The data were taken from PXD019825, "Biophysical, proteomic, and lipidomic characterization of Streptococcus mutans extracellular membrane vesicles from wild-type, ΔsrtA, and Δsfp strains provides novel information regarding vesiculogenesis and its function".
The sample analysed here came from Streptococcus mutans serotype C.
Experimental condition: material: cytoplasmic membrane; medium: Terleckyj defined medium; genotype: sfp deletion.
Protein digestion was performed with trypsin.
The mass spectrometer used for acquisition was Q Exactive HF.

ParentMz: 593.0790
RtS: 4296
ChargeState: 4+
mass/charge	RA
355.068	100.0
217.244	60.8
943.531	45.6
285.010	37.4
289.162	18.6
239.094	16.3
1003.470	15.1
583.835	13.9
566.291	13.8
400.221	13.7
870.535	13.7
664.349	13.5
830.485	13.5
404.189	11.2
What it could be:
1. VLVRVDFNVPVKDGVITNDNR: 90%
Molecular formula: C104H173N31O32 | Backbone bonds with an ion: 6 of 20 | Protein: Phosphoglycerate kinase (pgk, Q8DVV2) | Location: 16-36 | Taxon: Streptococcus mutans | Observed mass: 2368.287 Da
Fragment assignments:
289.16 → y2
400.22 → internal-VKDG
404.19 → y3
566.29 → y10^2
664.35 → y12^2
943.53 → b8
1003.47 → y9